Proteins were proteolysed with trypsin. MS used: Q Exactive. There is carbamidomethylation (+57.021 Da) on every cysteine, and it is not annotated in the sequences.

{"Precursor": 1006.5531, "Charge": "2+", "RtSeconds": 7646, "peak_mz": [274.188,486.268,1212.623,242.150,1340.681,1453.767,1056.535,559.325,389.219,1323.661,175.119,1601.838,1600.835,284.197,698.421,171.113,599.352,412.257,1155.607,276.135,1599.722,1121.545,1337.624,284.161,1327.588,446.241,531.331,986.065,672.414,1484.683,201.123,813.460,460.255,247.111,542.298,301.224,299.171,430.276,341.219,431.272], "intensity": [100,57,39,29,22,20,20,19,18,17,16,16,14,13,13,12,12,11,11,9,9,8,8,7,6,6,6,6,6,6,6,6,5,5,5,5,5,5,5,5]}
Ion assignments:
175.119  y1
274.188  y2
389.219  y3
486.268  y4
599.352  y5
698.421  y6
1056.535  y9
1155.607  y10
1212.623  y11
1340.681  y12
1453.767  y13
1600.835  y14
171.113  b2
284.197  b3
412.257  b4
559.325  b5
672.414  b6
1323.661  y12-NH3
542.298  b5-NH3
531.331  a5
242.150  internal IQ
276.135  internal QF
299.171  internal IQG
341.219  internal VIQ
446.241  internal FIQG
1601.838  y14 isotope
Matches:
1. AVIQFIQGVNEDVIPDVR (confidence 99%)
Modifications: none | Molecular formula: C90H146N24O28 | Calculated monoisotopic mass: 2011.0738 Da | Error: +8.8 ppm | Intensity explained: 85% | Bonds covered: 14 of 17 | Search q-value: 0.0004 | Precursor neutral mass: 2011.092 Da | Residues whose order the peaks leave open: A1-V2, N10-D12